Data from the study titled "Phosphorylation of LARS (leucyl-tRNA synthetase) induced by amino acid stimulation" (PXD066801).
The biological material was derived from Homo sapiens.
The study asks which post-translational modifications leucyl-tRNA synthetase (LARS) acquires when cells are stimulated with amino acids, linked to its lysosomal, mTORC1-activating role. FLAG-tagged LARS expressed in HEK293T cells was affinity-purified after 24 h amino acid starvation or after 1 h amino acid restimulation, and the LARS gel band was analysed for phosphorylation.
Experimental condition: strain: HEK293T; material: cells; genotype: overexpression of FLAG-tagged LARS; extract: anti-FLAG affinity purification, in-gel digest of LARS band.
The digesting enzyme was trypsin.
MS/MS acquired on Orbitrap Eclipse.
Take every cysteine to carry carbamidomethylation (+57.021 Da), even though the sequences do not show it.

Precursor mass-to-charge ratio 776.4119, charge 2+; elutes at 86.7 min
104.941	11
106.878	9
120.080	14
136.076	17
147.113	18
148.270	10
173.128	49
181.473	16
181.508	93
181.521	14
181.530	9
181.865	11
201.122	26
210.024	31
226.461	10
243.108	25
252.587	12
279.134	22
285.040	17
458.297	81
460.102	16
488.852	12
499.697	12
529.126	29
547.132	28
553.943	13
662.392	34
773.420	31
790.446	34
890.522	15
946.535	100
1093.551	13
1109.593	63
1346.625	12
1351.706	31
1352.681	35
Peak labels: 946.535 is y9, 458.297 is y4, 1109.593 is y10, 173.128 is a2, 662.392 is y6, 790.446 is y7, 1351.706 is y13, 773.420 is y7-NH3, 201.122 is b2, 243.108 is internal GGQ, 147.113 is y1, 136.076 is immonium Y, 120.080 is immonium F
Top hit: SLGGQYGVQGFPTIK (0.99)
Precursor error: -0.0 ppm | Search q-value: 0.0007 | Organism: Homo sapiens | Neutral mass: 1550.809 Da | Termini: one end was not made by the enzyme | Residues whose order the peaks leave open: S1-L2, G3-Q5, G7-V8, G10-F11, P12-I14